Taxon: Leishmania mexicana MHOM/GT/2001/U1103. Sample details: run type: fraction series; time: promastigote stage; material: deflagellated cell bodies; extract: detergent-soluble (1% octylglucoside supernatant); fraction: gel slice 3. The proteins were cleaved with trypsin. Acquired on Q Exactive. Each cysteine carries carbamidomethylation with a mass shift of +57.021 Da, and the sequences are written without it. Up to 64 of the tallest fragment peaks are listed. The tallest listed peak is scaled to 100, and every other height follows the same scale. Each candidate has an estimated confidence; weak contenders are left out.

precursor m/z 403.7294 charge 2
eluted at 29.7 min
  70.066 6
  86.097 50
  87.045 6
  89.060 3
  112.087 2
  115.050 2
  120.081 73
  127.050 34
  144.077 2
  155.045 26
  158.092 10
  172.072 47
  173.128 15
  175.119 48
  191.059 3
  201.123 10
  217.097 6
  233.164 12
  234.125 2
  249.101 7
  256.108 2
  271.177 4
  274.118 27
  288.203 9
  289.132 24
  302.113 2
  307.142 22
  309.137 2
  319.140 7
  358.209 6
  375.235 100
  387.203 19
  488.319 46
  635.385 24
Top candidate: GNFISLR, probability 0.99
Mods: none; Elemental formula: C36H59N11O10; Theoretical neutral mass: 805.4446 Da; Error: -0.5 ppm; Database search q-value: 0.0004; From protein: leucine--tRNA ligase (LMXM_13_1100, E9APD4); Residues: 737-743
Fragment matches: 86.10 -> imm. L/I | 112.09 -> imm. R-NH3 | 120.08 -> imm. F | 144.08 -> a2 | 155.05 -> b2-NH3 | 158.09 -> y1-NH3 | 172.07 -> b2 | 173.13 -> int. IS-CO | 175.12 -> y1 | 201.12 -> int. IS | 271.18 -> y2-NH3 | 288.20 -> y2 | 302.11 -> b3-NH3 | 319.14 -> b3 | 358.21 -> y3-NH3 | 375.24 -> y3 | 488.32 -> y4 | 635.39 -> y5